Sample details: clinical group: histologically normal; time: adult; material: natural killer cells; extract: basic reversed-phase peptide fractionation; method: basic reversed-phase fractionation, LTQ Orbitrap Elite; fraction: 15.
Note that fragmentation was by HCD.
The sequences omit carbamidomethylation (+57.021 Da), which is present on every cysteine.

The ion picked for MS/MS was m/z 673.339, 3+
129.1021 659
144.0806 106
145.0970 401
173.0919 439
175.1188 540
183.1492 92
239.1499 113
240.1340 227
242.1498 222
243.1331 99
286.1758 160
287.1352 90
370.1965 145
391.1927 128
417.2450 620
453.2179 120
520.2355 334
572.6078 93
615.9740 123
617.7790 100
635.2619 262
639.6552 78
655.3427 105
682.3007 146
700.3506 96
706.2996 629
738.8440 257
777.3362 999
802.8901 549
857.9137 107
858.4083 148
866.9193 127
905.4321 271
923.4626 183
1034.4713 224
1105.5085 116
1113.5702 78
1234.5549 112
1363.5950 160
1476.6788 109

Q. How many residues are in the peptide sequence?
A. It has 18 residues.

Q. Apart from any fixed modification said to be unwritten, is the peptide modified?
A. None.

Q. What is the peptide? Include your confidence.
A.
* TALQKLEEAEKAADESER 99%

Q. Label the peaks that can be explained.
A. 175.1188 is y1 | 391.1927 is y3 | 520.2355 is y4 | 635.2619 is y5 | 706.2996 is y6 | 777.3362 is y7 | 905.4321 is y8 | 453.2179 is y8^2 | 1034.4713 is y9 | 1105.5085 is y10 | 1234.5549 is y11 | 617.7790 is y11^2 | 1363.5950 is y12 | 682.3007 is y12^2 | 1476.6788 is y13 | 738.8440 is y13^2 | 802.8901 is y14^2 | 866.9193 is y15^2 | 923.4626 is y16^2 | 615.9740 is y16^3 | 639.6552 is y17^3 | 173.0919 is b2 | 286.1758 is b3 | 1113.5702 is b10 | 287.1352 is y2-NH3 | 858.4083 is y15-NH3^2 | 145.0970 is a2 | 242.1498 is internal-LQ | 243.1331 is internal-LE